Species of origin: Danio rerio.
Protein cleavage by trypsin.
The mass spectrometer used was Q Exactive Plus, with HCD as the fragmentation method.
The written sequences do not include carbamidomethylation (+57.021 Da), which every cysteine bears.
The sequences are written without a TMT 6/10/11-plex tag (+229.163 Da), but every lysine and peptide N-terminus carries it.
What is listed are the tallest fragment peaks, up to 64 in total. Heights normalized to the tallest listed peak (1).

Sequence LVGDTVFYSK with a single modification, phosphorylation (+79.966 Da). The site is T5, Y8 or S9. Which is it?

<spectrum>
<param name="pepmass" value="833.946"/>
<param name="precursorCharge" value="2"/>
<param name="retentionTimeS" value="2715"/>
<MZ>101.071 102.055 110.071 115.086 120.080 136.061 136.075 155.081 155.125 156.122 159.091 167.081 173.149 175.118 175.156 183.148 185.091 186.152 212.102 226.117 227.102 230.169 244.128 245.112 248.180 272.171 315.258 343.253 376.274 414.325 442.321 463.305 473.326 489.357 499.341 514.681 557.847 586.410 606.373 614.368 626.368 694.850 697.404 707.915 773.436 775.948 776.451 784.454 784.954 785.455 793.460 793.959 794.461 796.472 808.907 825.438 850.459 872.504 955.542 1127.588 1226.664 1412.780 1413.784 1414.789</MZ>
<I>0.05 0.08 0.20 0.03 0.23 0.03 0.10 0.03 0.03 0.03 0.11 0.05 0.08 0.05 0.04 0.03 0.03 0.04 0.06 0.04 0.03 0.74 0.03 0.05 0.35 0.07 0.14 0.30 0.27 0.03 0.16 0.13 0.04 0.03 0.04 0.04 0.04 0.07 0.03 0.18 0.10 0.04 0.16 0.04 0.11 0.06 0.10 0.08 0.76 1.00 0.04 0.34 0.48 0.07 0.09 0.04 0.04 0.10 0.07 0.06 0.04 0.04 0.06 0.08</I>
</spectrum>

y3 at 626.368, y4 at 773.436 and y5 at 872.504: consistent with T5, not with Y8. Fits T5, not S9: y2 at 463.305, y4 at 773.436 and y5 at 872.504. The peptide is LVGDT(+79.97)VFYSK; the site is T5.

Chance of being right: 0.99
Annotated peaks: 376.274 is y1; 463.305 is y2; 626.368 is y3; 773.436 is y4; 872.504 is y5; 343.253 is b1; 442.321 is b2; 499.341 is b3; 614.368 is b4; 955.542 is y6-H3PO4; 1127.588 is y8-H3PO4; 1226.664 is y9-H3PO4; 697.404 is b5-H3PO4; 796.472 is b6-H3PO4; 315.258 is a1; 414.325 is a2; 784.954 is prec-H3PO4^2+; 120.080 is imm. F; 136.075 is imm. Y; 230.169 is intact tag; 785.455 is prec-H3PO4^2+ 13C